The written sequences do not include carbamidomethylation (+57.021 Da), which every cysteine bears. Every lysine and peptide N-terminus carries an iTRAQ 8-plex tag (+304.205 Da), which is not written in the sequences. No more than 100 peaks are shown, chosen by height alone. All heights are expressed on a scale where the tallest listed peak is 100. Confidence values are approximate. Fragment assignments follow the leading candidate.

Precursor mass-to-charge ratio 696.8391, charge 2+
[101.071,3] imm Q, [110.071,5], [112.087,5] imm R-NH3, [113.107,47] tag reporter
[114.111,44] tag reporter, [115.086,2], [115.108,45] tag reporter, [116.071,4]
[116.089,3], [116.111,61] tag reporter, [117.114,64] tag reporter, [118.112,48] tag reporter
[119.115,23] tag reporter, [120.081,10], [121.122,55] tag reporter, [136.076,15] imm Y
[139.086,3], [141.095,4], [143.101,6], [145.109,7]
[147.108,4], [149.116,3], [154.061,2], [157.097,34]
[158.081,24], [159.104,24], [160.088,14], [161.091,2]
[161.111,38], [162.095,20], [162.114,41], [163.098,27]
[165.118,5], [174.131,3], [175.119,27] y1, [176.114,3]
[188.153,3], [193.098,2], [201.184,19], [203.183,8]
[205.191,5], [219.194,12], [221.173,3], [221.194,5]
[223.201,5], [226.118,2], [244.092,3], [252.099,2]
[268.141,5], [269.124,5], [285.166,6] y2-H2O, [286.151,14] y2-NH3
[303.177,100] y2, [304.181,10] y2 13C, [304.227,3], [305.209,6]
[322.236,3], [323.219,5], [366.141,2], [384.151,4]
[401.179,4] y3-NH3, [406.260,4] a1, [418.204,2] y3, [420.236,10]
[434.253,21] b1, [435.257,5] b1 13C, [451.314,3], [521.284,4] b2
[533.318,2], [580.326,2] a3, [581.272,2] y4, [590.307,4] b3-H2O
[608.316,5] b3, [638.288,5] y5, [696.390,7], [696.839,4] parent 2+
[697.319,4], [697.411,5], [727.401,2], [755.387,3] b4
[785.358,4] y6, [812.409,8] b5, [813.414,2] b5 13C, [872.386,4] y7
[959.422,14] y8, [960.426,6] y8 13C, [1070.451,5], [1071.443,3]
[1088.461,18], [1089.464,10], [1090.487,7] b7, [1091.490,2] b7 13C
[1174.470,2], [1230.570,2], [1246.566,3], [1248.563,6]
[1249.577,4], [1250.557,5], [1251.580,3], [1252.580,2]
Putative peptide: Q(deam)SSFGYDQR, 0.99
Modifications: deamidation on Q1 | Error: +0.9 ppm | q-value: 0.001 | Observed mass: 1391.664 Da

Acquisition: The biological material was derived from Phaeodactylum tricornutum. Sample conditions: material: cells. Peptides were produced with trypsin as the protease. The peptides were measured on LTQ Orbitrap Velos.